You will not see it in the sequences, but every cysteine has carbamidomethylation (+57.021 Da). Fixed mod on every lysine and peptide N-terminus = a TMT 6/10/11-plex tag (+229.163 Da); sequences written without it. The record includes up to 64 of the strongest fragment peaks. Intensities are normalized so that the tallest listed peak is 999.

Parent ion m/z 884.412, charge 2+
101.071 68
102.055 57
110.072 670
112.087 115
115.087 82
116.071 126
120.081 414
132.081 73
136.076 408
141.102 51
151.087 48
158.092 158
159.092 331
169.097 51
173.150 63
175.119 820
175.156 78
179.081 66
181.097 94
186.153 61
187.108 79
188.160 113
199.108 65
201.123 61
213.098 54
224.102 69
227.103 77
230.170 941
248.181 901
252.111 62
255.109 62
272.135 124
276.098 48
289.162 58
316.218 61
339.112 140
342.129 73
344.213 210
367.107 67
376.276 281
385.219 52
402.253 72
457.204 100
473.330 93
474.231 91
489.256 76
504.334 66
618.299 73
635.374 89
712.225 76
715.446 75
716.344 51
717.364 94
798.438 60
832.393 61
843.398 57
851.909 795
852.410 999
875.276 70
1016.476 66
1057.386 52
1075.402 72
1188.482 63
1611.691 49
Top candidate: NWGEGWGFMPSDR
Est. probability: 90%
Also possible: none close
Stretches of unproven order: W2-G7, F8-M9, P10-D12
Peak annotations: 230.170 [whole tag] | 175.119 [y1] | 120.081 [imm(F)] | 159.092 [imm(W)] | 344.213 [b1] | 158.092 [y1-NH3] | 272.135 [y2-H2O] | 112.087 [imm(R-NH3)] | 457.204 [y4-NH3] | 474.231 [y4] | 1016.476 [b7] | 316.218 [a1] | 102.055 [imm(E)]

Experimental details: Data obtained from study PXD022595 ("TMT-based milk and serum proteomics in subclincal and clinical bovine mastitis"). The sample analysed here came from Bos taurus. Sample details: material: serum. Peptides were produced with trypsin as the protease. Note that the instrument was Q Exactive.